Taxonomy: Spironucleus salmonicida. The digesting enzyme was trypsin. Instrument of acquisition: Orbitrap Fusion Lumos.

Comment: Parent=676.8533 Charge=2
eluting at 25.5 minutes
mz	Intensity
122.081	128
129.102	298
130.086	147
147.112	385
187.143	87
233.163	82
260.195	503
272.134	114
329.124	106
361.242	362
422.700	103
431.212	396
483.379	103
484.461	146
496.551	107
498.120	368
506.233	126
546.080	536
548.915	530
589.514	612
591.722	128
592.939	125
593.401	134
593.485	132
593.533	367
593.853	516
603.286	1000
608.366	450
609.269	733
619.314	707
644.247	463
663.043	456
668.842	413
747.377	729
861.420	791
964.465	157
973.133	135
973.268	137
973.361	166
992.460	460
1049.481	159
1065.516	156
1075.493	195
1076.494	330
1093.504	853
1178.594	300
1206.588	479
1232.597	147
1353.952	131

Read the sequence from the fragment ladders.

A precursor at m/z 676.8533 with charge 2+ means a neutral mass of 1351.692 Da.

The y ladder begins at 19.018 (water plus a proton) and is read from the C-terminus:
y1 147.112: +128.094 = K
y2 260.195: +113.083 = L/I
y3 361.242: +101.047 = T
The whole peptide (MH+) lies 991.46 above the last y ion, matching an unread stretch

b ladder from the N-terminus, baseline proton = 1.007:
b2 272.134: +271.127 = a gap that may be D + R (this step gives no order)
b4 506.233: +234.099 = a gap that may be A + Y, or F + S, or H + P (this step gives no order)
b5 619.314: +113.081 = L/I
b6 747.377: +128.063 = Q
b7 861.420: +114.043 = N
b8 992.460: +131.040 = M
b9 1093.504: +101.044 = T
b10 1206.588: +113.084 = L/I
Taking water and the last b ion from MH+ leaves 128.10 = K

Putting the steps together: <271.127><234.099>LQNMTLK. This is not a full sequence. I and L are not distinguished.

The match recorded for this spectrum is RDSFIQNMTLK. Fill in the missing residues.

The gap of 271.127 is RD, calculated 271.128.
The gap of 234.099 is SF, calculated 234.100.
Its calculated mass is 1351.692 Da, and the precursor gives 1351.692.

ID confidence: secure
Matched peaks:
129.102: y1-H2O
130.086: y1-NH3
147.112: y1
260.195: y2
272.134: b2
361.242: y3
422.700: b7-NH3^2
431.212: b7^2
506.233: b4
619.314: b5
747.377: b6
861.420: b7
964.465: a8
992.460: b8
1065.516: a9
1075.493: b9-H2O
1093.504: b9
1178.594: a10
1206.588: b10